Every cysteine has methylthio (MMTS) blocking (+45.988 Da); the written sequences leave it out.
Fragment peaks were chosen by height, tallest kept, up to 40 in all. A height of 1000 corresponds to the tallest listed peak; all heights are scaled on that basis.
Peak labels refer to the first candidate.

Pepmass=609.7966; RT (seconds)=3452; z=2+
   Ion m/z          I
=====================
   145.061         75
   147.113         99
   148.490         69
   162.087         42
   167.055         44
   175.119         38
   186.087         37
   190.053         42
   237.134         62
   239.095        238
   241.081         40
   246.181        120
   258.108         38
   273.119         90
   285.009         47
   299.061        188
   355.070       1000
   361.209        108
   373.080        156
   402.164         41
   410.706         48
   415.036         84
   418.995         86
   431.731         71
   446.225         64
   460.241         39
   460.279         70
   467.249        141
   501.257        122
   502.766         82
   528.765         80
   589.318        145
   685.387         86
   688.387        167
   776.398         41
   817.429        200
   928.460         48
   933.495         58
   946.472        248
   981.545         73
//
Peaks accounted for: 147.113 = y1; 246.181 = y2; 361.209 = y3; 460.279 = y4; 589.318 = y5; 688.387 = y6; 817.429 = y7; 946.472 = y8; 145.061 = b2; 273.119 = b3; 402.164 = b4; 928.460 = y8-18; 528.765 = y9-18^2+
Possible identities:
#1 SGQEEVEVDVK, probability 99%
Modified residues: none
Theoretical neutral mass: 1217.5776 Da
Bonds covered: 9 of 10
Source protein: Mitotic deacetylase associated SANT domain protein (Mideas, E9Q2I4)
Position in protein: 890-900
Neutral mass: 1217.579 Da
Residues the ladder does not order: S1-G2

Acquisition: The sample derives from Mus musculus. Conditions of this sample: strain: TSGFP trophoblast stem cell line; material: trophoblast stem cells; genotype: Tbl1x-3xFlag overexpression; treatment: PD0325901; dose: 3 µM; extract: anti-FLAG co-immunoprecipitation of nuclear extract, on-bead digest; method: Orbitrap Fusion Lumos. The proteins underwent trypsin digestion. Fragmentation was done with HCD.